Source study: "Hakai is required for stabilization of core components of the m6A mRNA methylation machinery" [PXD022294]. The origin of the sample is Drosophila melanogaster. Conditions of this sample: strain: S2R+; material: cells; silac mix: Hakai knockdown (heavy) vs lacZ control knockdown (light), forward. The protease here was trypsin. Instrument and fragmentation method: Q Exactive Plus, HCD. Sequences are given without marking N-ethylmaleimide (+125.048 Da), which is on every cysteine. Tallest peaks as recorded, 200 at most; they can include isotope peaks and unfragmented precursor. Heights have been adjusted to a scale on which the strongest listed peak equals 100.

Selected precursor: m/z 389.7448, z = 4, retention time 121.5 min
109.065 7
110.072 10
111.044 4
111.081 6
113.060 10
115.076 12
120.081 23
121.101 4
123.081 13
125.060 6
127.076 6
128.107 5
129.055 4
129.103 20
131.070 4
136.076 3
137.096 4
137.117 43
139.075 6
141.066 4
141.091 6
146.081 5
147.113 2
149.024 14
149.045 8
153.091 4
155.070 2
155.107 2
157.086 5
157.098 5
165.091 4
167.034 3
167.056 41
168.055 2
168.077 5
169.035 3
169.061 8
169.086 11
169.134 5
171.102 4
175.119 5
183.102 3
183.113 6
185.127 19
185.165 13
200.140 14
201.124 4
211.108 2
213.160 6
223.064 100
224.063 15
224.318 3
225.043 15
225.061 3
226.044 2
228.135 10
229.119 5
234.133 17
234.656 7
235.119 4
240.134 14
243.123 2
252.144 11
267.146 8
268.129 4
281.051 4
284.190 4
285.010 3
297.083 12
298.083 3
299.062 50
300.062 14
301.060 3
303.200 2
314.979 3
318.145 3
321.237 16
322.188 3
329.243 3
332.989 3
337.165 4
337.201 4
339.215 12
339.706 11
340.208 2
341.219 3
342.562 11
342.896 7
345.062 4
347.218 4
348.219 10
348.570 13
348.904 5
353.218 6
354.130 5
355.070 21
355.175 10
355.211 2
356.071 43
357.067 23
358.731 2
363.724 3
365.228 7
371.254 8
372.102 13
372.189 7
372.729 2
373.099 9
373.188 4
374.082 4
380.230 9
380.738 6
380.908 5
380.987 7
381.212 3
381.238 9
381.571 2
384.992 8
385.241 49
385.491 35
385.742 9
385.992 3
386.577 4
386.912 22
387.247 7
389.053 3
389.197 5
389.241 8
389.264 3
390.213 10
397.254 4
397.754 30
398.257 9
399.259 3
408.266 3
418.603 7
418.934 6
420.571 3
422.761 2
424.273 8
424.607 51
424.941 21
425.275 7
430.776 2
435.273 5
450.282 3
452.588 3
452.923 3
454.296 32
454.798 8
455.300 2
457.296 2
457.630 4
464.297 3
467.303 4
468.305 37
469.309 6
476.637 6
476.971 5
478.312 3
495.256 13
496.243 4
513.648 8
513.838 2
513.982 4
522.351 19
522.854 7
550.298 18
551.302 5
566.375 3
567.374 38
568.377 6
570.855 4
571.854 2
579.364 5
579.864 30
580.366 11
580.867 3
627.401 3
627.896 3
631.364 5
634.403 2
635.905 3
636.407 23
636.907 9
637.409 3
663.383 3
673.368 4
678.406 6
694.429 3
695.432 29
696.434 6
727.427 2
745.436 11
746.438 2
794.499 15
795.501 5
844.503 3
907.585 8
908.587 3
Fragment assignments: 185.127 is y(1) | 321.237 is y(2) | 468.305 is y(3) | 234.656 is y(3)^2 | 567.374 is y(4) | 284.190 is y(4)^2 | 695.432 is y(5) | 348.219 is y(5)^2 | 794.499 is y(6) | 397.754 is y(6)^2 | 907.585 is y(7) | 454.296 is y(7)^2 | 303.200 is y(7)^3 | 522.351 is y(8)^2 | 348.570 is y(8)^3 | 579.864 is y(9)^2 | 386.912 is y(9)^3 | 636.407 is y(10)^2 | 424.607 is y(10)^3 | 457.630 is y(11)^3 | 476.637 is y(12)^3 | 678.406 is y(5)-NH3 | 339.706 is y(5)-NH3^2 | 513.838 is y(8)-NH3^2 | 570.855 is y(9)-H2O^2 | 627.401 is y(10)-H2O^2 | 627.896 is y(10)-NH3^2 | 168.077 is b(2)-H2O | 169.061 is b(2)-NH3 | 267.146 is b(3)-H2O | 268.129 is b(3)-NH3 | 380.230 is b(4)-H2O | 381.212 is b(4)-NH3 | 495.256 is b(5)-H2O | 496.243 is b(5)-NH3 | 631.364 is b(6)-H2O | 745.436 is b(7)-NH3 | 372.729 is b(7)-H2O^2 | 844.503 is b(8)-NH3 | 385.241 is p-H2O^4 | 385.491 is p-NH3^4 | 129.103 is int(GV-CO) | 157.098 is int(GV) | 185.165 is int(VL-CO) | 200.140 is int(VQ-CO) | 201.124 is int(LD-CO) | 213.160 is int(VL) | 228.135 is int(VQ) | 229.119 is int(LD) | 252.144 is int(DK(+8.01)) | 341.219 is int(IVQ) | 365.228 is int(LDK(+8.01)) | 464.297 is int(VLDK(+8.01)) | 478.312 is int(LDK(+8.01)I) | 120.081 is immonium F | 340.208 is y(5)-NH3^2 iso1 | 348.904 is y(8)^3 iso1 | 385.742 is p-NH3^4 iso1 | 385.992 is p-NH3^4 iso2 | 387.247 is y(9)^3 iso1 | 398.257 is y(6)^2 iso1 | 424.941 is y(10)^3 iso1 | 425.275 is y(10)^3 iso2 | 454.798 is y(7)^2 iso1 | 455.300 is y(7)^2 iso2 | 469.309 is y(3) iso1 | 476.971 is y(12)^3 iso1 | 522.854 is y(8)^2 iso1 | 568.377 is y(4) iso1 | 580.366 is y(9)^2 iso1 | 580.867 is y(9)^2 iso2 | 636.907 is y(10)^2 iso1 | 637.409 is y(10)^2 iso2 | 696.434 is y(5) iso1 | 746.438 is b(7)-NH3 iso1 | 795.501 is y(6) iso1 | 908.587 is y(7) iso1
Best hit: QGVLDK(+8.01)IVQVFK(+8.01)R(+10.01)
Est. probability: 0.99
Formula: C52[13C]18H120N12[15N]8O18
Calculated monoisotopic mass: 1554.9456 Da
Error: +2.9 ppm
Taxon: Drosophila melanogaster
Precursor neutral mass: 1554.950 Da
Stretches of unproven order: none